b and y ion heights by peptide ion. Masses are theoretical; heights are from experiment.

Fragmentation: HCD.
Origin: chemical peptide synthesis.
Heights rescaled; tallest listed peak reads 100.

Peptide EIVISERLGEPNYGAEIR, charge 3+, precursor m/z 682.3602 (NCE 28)
175.1190 3 y1
243.1339 30 b2
288.2030 9 y2
342.2024 11 b3
354.6874 1 y6++
417.2456 1 y3
460.2352 33 y8++
488.2827 4 y4
545.3042 20 y5
687.8599 7 y12++
708.3675 13 y6
752.3812 11 y13++
795.8972 100 y14++
822.4105 8 y7
852.4392 78 y15++
901.9734 97 y16++
919.4632 20 y8
997.5677 1 b9
1105.5272 2 y10
1126.6102 10 b10

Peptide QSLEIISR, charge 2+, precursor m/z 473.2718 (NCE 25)
175.1190 9 y1
216.0979 17 b2
262.1510 55 y2
309.1845 2 y5++
329.1819 6 b3
365.7265 7 y6++
375.2350 100 y3
458.2245 4 b4
488.3191 95 y4
571.3086 4 b5
617.3617 68 y5
684.3926 34 b6
730.4457 48 y6
817.4778 21 y7

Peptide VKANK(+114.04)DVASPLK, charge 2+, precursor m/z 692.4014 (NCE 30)
147.1128 37 y1
228.1707 24 b2
260.1969 6 y2
299.2078 9 b3
357.2496 52 y3
413.2507 4 b4
444.2816 22 y4
515.3188 11 y5
562.8066 8 b10++
578.8196 18 y10++
614.3872 17 y6
619.3486 6 b11++
642.8671 57 y11++
655.3886 10 b5
729.4141 17 y7
770.4155 14 b6
869.4839 10 b7
940.5211 16 b8
971.5520 13 y8
1027.5531 37 b9
1085.5950 26 y9
1156.6321 100 y10
1237.6899 13 b11

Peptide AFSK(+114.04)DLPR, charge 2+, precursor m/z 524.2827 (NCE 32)
175.1190 8 y1
219.1128 23 b2
272.1717 36 y2
306.1448 3 b3
371.7140 6 y5++
385.2558 22 y3
415.2299 35 y6++
488.7642 19 y7++
500.2827 40 y4
663.3097 2 b5
742.4206 23 y5
776.3937 3 b6
829.4526 100 y6
976.5211 4 y7

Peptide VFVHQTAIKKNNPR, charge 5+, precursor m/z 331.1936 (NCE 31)
136.5895 11 y2++
175.1190 73 y1
247.1441 6 b2
272.1717 67 y2
306.1686 5 b5++
314.1944 5 y8+++
314.6799 13 y5++
378.7274 47 y6++
386.2146 18 y3
435.2694 25 y7++
436.2495 48 y11+++
469.2723 8 y12+++
470.7880 10 y8++
500.2576 86 y4
521.3118 14 y9++
585.3411 27 y10++
611.3300 17 b5
628.3525 100 y5
653.8705 7 y11++
739.4174 12 b13++
756.4475 35 y6
869.5316 10 y7

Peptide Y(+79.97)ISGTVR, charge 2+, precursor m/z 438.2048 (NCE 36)
175.1190 16 y1
274.1874 4 y2
357.1210 2 b2
375.2350 2 y3
432.2565 14 y4
519.2885 100 y5
632.3726 5 y6

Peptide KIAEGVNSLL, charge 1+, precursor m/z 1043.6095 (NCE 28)
442.2660 20 b4
499.2875 8 b5
598.3559 52 b6
712.3988 37 b7
731.3934 16 y7
799.4308 38 b8
802.4305 19 y8
912.5149 100 b9

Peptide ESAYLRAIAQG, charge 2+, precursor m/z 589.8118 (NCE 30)
204.0979 70 y2
217.0819 21 b2
275.1350 47 y3
288.1190 25 b3
446.2560 5 y8++
451.1823 8 b4
452.7480 5 b8++
615.3573 45 y6
720.3675 10 b6
728.4413 65 y7
791.4046 29 b7
891.5047 59 y8
904.4887 76 b8
962.5418 43 y9
975.5258 100 b9
1049.5739 7 y10